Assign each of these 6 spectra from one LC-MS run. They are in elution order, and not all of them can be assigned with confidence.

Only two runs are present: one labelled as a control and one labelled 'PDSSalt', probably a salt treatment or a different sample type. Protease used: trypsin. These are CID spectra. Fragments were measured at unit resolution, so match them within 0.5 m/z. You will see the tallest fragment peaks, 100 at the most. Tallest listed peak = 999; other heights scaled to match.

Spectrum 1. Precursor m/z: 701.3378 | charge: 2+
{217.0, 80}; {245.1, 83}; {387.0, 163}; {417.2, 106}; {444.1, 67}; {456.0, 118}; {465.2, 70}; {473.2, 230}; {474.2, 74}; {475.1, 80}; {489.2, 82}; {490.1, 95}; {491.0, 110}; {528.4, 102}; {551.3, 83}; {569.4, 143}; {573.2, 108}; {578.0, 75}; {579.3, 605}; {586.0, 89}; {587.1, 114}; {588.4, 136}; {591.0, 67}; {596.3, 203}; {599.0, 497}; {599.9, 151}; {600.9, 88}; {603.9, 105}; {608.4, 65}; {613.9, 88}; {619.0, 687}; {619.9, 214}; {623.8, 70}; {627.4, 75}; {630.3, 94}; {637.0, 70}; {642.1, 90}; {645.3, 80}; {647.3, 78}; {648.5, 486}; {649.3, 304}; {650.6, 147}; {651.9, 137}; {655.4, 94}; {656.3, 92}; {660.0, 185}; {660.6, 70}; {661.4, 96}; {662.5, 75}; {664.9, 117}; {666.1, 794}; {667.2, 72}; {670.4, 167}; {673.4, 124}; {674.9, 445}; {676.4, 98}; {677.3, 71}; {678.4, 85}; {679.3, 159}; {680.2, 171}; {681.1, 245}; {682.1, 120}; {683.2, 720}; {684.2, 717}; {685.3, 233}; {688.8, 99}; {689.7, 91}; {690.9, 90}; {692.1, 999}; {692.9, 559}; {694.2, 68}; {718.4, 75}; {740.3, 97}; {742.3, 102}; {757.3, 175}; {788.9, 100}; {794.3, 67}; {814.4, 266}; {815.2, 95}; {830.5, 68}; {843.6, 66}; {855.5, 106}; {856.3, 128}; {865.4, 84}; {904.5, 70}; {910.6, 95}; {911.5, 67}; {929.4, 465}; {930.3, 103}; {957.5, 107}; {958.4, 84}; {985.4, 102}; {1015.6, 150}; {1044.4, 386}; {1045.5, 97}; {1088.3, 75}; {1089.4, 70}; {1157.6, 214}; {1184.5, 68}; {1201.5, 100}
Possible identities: {"MLLDN[Deamidated]GPNEAQAK": 0.98}
Backbone bonds with an ion: 9 of 12; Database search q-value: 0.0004; Observed mass: 1400.661 Da; Order taken from the database: M1-L2, A10-Q11, A12-K13
Fragment annotation: y4 417.2 | y7 +PNE 757.3 | y8 +G 814.4 | y9 +N[Deamidated] 929.4 | y9++ 465.2 | y10 +D 1044.4 | y11 +L 1157.6 | y11++ 579.3 | b2 +ML 245.1 | b4 +LD 473.2 | b6 +N[Deamidated]G 645.3 | b7 +P 742.3 | b8 +N 856.3 | b9 +E 985.4 | b11 +AQ 1184.5 | y7-NH3 740.3 | a2 217.0 | prec-H2O++ 692.1 | b4 isotope 474.2 | y9 isotope 930.3 | y10 isotope 1045.5

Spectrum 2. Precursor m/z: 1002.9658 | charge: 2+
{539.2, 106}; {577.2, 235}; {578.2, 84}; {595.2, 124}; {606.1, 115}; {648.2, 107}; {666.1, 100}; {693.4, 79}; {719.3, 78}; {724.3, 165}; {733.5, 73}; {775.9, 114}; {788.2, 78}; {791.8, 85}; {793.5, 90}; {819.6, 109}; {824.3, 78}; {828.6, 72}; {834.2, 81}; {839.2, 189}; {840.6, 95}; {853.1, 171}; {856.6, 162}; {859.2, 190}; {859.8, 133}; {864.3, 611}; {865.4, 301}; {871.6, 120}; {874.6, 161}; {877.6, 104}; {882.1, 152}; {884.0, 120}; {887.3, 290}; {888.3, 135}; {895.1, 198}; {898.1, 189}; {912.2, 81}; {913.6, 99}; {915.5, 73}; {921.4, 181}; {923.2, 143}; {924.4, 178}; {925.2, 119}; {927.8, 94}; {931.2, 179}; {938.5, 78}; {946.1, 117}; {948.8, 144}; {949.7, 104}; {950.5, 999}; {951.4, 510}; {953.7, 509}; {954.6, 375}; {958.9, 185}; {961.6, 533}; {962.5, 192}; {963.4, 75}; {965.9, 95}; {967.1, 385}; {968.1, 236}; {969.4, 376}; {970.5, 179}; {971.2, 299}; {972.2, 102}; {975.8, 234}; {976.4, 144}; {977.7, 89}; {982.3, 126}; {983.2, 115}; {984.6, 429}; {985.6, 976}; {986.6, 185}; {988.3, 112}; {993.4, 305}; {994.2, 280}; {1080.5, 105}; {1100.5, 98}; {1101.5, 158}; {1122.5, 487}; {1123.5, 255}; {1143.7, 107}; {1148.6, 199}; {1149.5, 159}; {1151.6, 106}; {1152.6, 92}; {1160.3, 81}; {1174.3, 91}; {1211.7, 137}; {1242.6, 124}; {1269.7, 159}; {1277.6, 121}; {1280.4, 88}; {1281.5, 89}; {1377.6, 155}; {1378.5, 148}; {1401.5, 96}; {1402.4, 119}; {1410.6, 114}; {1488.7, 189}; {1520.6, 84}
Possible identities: {"QLQDAATQNFYFSGSGNR via the M+1 peak": 0.75}
Observed mass: 2003.917 Da (M+1 peak)
Fragment annotation: y6 577.2 | y7 +F 724.3 | y8 +Y 887.3 | y10 +NF 1148.6 | y12 +TQ 1377.6 | y17++ 938.5 | b8 856.6 | b11 +NFY 1280.4 | b5-NH3 539.2 | b8-NH3 839.2 | b10-NH3 1100.5 | b12-NH3 1410.6 | a8 828.6 | prec-H2O++ 993.4 | y6 isotope 578.2 | y8 isotope 888.3 | y10 isotope 1149.5 | b11 isotope 1281.5 | y12 isotope 1378.5

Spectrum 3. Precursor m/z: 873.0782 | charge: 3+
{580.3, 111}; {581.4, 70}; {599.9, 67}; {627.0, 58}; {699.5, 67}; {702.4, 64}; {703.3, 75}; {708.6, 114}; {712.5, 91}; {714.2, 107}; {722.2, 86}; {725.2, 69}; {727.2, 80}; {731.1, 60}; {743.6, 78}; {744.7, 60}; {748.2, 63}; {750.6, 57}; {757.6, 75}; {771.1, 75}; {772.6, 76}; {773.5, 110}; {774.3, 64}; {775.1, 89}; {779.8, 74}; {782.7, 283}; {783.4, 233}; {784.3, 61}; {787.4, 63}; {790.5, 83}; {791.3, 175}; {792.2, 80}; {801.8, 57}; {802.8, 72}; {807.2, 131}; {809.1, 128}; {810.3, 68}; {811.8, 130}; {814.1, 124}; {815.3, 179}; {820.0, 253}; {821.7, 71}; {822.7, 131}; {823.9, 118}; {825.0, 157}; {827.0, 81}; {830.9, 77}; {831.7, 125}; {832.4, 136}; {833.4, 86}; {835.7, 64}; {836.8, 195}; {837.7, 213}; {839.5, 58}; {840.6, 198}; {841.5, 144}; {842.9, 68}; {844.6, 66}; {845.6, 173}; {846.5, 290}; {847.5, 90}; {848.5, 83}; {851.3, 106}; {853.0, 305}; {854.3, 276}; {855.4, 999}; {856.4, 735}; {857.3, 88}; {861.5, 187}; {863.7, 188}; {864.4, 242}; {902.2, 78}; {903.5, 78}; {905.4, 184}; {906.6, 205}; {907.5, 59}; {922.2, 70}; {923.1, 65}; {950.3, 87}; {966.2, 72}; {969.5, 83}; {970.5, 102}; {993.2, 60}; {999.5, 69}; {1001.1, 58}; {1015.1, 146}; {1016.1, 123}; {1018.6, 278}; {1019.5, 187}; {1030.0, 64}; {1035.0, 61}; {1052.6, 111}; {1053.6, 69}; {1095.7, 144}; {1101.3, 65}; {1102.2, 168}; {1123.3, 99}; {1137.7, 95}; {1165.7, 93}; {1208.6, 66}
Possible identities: unassigned
Observed mass: 2616.213 Da

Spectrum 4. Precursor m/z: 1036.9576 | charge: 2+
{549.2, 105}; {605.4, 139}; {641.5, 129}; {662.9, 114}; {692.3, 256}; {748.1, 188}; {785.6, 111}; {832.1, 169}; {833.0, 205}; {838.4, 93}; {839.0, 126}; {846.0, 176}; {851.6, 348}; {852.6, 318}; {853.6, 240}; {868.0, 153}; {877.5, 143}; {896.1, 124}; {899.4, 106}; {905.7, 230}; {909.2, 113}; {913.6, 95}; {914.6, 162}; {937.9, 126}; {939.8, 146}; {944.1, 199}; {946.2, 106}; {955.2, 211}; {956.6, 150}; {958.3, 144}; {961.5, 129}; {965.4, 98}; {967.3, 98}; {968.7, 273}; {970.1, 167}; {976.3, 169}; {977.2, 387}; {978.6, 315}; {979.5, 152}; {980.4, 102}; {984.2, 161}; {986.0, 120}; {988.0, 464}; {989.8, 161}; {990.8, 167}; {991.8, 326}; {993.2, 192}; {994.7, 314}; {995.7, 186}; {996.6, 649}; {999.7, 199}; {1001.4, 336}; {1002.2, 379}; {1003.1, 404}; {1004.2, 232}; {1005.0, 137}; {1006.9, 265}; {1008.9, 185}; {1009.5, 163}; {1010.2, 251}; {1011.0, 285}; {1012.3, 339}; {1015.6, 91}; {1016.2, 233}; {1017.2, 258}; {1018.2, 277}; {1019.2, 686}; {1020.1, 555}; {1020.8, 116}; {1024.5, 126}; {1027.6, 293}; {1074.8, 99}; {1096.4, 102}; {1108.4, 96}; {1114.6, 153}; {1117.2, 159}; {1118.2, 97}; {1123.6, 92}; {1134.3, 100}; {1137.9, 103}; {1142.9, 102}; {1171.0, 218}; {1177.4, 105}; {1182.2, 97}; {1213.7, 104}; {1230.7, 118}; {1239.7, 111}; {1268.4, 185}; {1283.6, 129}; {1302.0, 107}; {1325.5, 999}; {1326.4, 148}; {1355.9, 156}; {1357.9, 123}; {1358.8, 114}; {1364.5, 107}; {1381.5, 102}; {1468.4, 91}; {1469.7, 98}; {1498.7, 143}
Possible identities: {"NLEFMIGC[Carbamidomethyl]MDGLSSEQNK": 0.60}
Observed mass: 2071.901 Da
Fragment annotation: y5 605.4 | y6 +S 692.3 | y9 +DGL 977.2 | y10 +M 1108.4 | y12 +GC[Carbamidomethyl] 1325.5 | b8 965.4 | b9 +M 1096.4 | b12 +DGL 1381.5 | b12-NH3 1364.5 | b11 or y11 1268.4 | y12 isotope 1326.4

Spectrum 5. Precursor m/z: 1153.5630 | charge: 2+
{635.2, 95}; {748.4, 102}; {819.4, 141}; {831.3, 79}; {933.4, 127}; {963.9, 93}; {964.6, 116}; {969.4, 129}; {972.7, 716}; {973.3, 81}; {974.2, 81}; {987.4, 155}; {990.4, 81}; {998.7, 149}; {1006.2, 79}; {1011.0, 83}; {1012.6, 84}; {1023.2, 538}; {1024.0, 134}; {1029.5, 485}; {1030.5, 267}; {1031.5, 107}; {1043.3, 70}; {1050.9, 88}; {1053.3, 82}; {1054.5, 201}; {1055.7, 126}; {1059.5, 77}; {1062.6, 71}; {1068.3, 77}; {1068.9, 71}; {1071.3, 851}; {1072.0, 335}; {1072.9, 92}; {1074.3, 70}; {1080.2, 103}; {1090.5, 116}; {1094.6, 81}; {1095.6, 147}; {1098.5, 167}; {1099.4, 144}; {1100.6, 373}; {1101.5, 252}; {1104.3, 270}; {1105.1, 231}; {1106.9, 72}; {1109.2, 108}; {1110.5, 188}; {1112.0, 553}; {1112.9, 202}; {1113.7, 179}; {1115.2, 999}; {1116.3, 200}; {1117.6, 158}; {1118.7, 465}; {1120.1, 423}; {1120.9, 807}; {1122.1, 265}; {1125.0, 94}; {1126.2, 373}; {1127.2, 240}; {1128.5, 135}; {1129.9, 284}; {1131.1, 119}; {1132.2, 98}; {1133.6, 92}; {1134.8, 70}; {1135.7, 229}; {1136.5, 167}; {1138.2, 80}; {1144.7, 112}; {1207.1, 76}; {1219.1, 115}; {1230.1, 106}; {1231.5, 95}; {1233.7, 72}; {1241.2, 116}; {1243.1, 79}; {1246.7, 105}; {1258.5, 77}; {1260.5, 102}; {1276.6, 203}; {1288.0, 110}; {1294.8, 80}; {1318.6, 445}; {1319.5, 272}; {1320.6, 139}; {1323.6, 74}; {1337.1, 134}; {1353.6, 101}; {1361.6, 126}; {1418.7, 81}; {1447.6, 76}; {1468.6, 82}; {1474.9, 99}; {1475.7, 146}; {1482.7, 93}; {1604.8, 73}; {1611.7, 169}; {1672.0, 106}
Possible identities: {"FLTPNEEGVSMAPLALMNQDK via the M+1 peak": 0.99}
Backbone bonds with an ion: 10 of 20; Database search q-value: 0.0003; Observed mass: 2305.111 Da (M+1 peak); Order taken from the database: F1-L2, P4-E7, G8-V9, P13-L14, M17-K21
Fragment annotation: y5 635.2 | y6 +L 748.4 | y7 +A 819.4 | y9 +PL 1029.5 | y10 +A 1100.6 | y11 +M 1231.5 | y12 +S 1318.6 | y14 +GV 1474.9 | y18++ 972.7 | y19++ +T 1023.2 | b7 831.3 | b9 +GV 987.4 | b10 +S 1074.3 | b12 +MA 1276.6 | b9-H2O 969.4 | b12-H2O 1258.5 | y9 isotope 1030.5 | y10 isotope 1101.5 | y12 isotope 1319.5

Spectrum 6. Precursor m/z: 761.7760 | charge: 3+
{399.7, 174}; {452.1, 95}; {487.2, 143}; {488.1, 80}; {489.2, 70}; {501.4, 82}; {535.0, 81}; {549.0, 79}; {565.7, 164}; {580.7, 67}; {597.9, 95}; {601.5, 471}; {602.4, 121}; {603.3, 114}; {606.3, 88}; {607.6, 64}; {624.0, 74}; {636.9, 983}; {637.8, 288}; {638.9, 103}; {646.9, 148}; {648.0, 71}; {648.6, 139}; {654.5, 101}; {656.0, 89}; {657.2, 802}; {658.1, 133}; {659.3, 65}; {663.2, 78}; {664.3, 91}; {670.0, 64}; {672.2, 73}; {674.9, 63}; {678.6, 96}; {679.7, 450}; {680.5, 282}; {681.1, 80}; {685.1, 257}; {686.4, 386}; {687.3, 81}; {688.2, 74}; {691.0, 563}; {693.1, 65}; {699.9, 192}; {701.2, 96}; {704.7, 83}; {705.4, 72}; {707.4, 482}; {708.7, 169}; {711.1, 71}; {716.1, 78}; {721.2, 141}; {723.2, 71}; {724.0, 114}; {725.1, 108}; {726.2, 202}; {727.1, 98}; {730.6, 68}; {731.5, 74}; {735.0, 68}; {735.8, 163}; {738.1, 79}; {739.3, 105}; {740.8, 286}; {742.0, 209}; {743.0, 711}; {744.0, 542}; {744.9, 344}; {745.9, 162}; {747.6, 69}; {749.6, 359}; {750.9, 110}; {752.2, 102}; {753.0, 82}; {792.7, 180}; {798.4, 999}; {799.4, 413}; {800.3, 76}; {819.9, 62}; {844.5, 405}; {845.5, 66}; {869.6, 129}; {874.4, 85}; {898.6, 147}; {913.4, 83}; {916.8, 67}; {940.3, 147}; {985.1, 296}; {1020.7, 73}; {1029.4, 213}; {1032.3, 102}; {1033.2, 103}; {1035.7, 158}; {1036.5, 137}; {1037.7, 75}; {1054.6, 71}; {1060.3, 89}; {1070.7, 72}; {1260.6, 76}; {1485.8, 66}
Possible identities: {"LVPPPLLWVVVEAAPDVPATAK via the M+1 peak": 0.90}
Backbone bonds with an ion: 8 of 21; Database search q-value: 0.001; Observed mass: 2282.306 Da (M+1 peak); Order taken from the database: L1-V2, P3-L7, W8-V11, P15-V17, P18-T20, A21-K22
Fragment annotation: y5 487.2 | y8 +PDV 798.4 | y9 +A 869.6 | y20++ 1035.7 | b7 730.6 | b11++ 607.6 | b12++ +E 672.2 | b13++ +A 707.4 | b14++ +A 743.0 | b20++ 1033.2 | y14-H2O++ 674.9 | b17++ or b8-H2O 898.6 | y8 isotope 799.4